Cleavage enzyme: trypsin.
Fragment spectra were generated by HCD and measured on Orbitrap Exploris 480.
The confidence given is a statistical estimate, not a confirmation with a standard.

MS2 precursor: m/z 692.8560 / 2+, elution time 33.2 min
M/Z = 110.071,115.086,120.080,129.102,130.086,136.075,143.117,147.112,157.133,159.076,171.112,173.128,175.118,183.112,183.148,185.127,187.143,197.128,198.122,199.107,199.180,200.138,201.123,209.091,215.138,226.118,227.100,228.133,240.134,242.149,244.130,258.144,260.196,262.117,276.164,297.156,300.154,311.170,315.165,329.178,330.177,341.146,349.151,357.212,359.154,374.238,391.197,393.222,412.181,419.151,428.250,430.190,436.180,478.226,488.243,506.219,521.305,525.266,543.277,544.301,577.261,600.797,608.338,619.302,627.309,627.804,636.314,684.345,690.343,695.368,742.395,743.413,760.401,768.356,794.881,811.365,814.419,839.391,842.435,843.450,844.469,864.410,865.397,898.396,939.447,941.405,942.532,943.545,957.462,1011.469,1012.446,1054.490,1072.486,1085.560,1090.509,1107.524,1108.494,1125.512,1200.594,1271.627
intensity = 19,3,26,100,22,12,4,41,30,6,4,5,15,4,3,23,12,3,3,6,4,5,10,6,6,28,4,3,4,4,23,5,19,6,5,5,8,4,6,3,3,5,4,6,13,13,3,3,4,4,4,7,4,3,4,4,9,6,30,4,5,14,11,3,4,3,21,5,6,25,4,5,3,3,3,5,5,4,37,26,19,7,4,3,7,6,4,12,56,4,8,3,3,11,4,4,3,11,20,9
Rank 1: IADKDFSSFNLK (99%)
Modified residues: none
Monoisotopic mass: 1383.7034 Da
Matched intensity: 66%
Backbone bonds with an ion: 11 of 11
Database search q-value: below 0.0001
Neutral mass: 1383.697 Da
Order not fixed by the main ion series: none
Interpreted peaks: 120.080 (immonium F); 129.102 (y1-H2O); 130.086 (y1-NH3); 147.112 (y1); 157.133 (a2); 185.127 (b2); 200.138 (internal NL-CO); 228.133 (internal NL); 244.130 (internal DK); 260.196 (y2); 262.117 (internal FN); 300.154 (b3); 315.165 (internal ADK); 349.151 (internal SFN); 357.212 (y3-NH3); 359.154 (internal DKD); 374.238 (y3); 391.197 (internal KDF); 428.250 (b4); 430.190 (internal ADKD); 436.180 (internal SSFN); 478.226 (internal KDFS); 506.219 (internal DKDF); 521.305 (y4); 525.266 (b5-H2O); 543.277 (b5); 600.797 (y10++); 608.338 (y5); 627.309 (y11-H2O++); 627.804 (y11-NH3++); 636.314 (y11++); 684.345 (prec-NH3++); 690.343 (b6); 695.368 (y6); 842.435 (y7); 864.410 (b8); 939.447 (y8-H2O); 957.462 (y8); 1011.469 (b9); 1085.560 (y9); 1108.494 (b10-NH3); 1125.512 (b10); 1200.594 (y10); 1271.627 (y11)